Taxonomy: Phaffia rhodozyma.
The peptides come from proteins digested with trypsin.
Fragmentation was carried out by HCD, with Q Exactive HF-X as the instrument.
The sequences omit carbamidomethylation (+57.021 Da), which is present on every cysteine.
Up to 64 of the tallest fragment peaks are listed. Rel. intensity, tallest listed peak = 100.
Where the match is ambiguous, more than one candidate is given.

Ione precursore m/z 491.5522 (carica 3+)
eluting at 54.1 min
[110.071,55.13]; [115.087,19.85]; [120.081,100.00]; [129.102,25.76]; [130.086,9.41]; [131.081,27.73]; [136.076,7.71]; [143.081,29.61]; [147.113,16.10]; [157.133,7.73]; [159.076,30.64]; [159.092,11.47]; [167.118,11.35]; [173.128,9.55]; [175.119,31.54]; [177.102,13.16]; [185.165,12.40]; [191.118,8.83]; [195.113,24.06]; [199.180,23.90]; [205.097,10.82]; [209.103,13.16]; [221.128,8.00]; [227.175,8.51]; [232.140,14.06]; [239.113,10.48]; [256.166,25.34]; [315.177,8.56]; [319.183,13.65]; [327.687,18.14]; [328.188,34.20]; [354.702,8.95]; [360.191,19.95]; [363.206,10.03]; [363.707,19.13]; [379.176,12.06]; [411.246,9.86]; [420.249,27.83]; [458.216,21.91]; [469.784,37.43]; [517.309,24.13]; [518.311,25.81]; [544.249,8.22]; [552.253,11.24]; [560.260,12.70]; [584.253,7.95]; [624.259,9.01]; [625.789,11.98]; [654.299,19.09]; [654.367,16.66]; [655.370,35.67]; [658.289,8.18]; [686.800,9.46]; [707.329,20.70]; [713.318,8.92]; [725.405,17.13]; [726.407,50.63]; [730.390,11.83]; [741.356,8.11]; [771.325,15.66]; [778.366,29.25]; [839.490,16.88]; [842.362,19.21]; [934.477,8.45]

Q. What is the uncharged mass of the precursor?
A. From (m/z − 1.00728) × 3 we get 1471.635 Da.

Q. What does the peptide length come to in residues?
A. It contains 13 residues.

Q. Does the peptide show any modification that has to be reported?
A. Yes, the peptide is modified: oxidation on M12.

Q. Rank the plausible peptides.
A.
- TGFSTHAFNMGM[Oxidation]R (prob. 90%)
- TGFSTHAFNM[Oxidation]GMR (prob. 5%)

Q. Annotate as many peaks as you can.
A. 110.071 is H immonium, 120.081 is F immonium, 131.081 is a2, 159.076 is b2, 175.119 is y1, 315.177 is y3-64, 379.176 is y3, 552.253 is y10-64^2+, 560.260 is y5-64, 584.253 is y10^2+, 624.259 is y5, 707.329 is y6-64, 771.325 is y6, 778.366 is y7-64, 842.362 is y7

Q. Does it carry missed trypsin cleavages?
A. No missed cleavages.

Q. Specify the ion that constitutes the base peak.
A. m/z: 120.081 | Ion: F immonium | Description: the immonium ion of phenylalanine

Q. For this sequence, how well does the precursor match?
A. The theoretical value, m/z 491.5518, yields a relative error of +0.8 ppm.